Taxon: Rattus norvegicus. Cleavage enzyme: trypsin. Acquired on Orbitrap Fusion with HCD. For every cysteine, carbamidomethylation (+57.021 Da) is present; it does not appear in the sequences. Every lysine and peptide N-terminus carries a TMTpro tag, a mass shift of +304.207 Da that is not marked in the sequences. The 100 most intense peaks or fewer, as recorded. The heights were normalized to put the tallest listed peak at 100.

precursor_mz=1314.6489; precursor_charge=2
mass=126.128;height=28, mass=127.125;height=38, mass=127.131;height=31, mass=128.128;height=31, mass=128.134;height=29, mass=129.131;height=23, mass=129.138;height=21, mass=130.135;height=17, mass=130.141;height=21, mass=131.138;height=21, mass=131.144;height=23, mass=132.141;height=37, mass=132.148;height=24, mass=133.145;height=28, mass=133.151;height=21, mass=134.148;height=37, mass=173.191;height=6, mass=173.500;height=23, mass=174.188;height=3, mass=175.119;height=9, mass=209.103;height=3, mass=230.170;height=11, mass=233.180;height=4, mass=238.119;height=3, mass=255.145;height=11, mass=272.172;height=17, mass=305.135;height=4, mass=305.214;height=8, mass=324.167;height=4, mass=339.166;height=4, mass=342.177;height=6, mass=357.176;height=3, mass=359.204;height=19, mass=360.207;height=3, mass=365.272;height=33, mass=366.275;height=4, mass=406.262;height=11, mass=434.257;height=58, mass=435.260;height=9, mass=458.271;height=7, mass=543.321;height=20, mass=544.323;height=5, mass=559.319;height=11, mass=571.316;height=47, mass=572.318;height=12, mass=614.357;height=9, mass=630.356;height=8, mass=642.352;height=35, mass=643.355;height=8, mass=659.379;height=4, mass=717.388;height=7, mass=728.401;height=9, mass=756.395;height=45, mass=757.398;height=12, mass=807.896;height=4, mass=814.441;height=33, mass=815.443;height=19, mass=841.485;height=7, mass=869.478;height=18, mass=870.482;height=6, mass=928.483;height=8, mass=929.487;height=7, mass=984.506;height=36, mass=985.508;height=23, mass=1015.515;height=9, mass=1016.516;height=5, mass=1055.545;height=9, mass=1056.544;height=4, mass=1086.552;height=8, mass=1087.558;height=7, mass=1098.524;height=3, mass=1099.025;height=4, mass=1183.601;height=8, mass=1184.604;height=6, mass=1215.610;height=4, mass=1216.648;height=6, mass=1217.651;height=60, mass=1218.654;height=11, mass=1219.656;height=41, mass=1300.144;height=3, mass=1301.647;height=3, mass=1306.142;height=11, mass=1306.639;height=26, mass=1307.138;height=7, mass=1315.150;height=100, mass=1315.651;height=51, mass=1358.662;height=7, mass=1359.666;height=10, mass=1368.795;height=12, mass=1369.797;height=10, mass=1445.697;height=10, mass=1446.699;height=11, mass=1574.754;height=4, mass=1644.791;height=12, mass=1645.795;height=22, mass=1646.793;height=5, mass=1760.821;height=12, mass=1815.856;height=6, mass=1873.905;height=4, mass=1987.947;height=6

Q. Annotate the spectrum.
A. 175.119 is y1 +R | 272.172 is y2 +P | 359.204 is y3 +S | 458.271 is y4 +V | 559.319 is y5 +T | 630.356 is y6 +A | 717.388 is y7 +S | 814.441 is y8 +P | 928.483 is y9 +N | 1015.515 is y10 +S | 1086.552 is y11 +A | 1301.647 is y13 +SQ | 1358.662 is y14 +G | 1445.697 is y15 +S | 1644.791 is y17 +AQ | 434.257 is b1 +E | 571.316 is b2 +H | 642.352 is b3 +A | 756.395 is b4 +N | 869.478 is b5 +I | 984.506 is b6 +D | 1055.545 is b7 +A | 1183.601 is b8 +Q | 255.145 is y2-NH3 | 342.177 is y3-NH3 | 406.262 is a1 | 543.321 is a2 | 614.357 is a3 | 728.401 is a4 | 841.485 is a5 | 1306.142 is precursor-NH3 2+ | 209.103 is int HA | 357.176 is int PSAT | 305.214 is tag ion | 126.128 is reporter ion | 127.125 is reporter ion | 127.131 is reporter ion | 128.128 is reporter ion | 128.134 is reporter ion | 129.131 is reporter ion | 129.138 is reporter ion | 130.135 is reporter ion | 130.141 is reporter ion | 131.138 is reporter ion | 131.144 is reporter ion | 132.141 is reporter ion | 132.148 is reporter ion | 133.145 is reporter ion | 133.151 is reporter ion | 134.148 is reporter ion | 360.207 is y3 M+1 | 435.260 is b1 M+1 | 544.323 is a2 M+1 | 572.318 is b2 M+1 | 643.355 is b3 M+1 | 757.398 is b4 M+1 | 815.443 is y8 M+1 | 870.482 is b5 M+1 | 929.487 is y9 M+1 | 985.508 is b6 M+1 | 1016.516 is y10 M+1 | 1056.544 is b7 M+1 | 1087.558 is y11 M+1 | 1184.604 is b8 M+1 | 1306.639 is precursor-NH3 2+ M+1 | 1307.138 is precursor-NH3 2+ M+2 | 1359.666 is y14 M+1 | 1446.699 is y15 M+1 | 1645.795 is y17 M+1 | 1646.793 is y17 M+2

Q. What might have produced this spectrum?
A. EHANIDAQSGSQASNPSATVSPR
Confidence: almost certain

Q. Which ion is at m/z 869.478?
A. The signal at m/z 869.478 corresponds to b5, namely the first 5 residues (EHANI), charge 1+.